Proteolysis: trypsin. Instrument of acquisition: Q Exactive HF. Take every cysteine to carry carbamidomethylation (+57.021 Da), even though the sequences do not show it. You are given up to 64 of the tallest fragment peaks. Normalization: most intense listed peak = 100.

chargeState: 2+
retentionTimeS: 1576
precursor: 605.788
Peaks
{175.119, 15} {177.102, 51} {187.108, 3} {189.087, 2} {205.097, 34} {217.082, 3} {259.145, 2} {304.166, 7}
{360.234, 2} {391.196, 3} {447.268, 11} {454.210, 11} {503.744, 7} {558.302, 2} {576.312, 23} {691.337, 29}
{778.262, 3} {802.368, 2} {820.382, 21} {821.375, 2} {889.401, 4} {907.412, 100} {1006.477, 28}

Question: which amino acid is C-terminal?
R (arginine).

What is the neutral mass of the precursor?
Neutral mass = 2 × (m/z − 1.00728) = 1209.561 Da.

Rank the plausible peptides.
- GFVSEDESGKR - almost certain

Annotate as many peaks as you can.
907.41 → y8
177.10 → a2
205.10 → b2
691.34 → y6
1006.48 → y9
576.31 → y5
820.38 → y7
175.12 → y1
454.21 → y8++
447.27 → y4
304.17 → b3
503.74 → y9++
889.40 → y8-H2O
217.08 → int SE
187.11 → int VS
391.20 → b4
558.30 → y5-H2O
189.09 → int SE-CO
802.37 → y7-H2O
360.23 → y3

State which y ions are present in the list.
y1, y3, y4, y5, y6, y7, y8 and y9.

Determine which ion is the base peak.
Ion: y8. m/z: 907.412. Corresponds to the last 8 residues (SEDESGKR), charge 1+.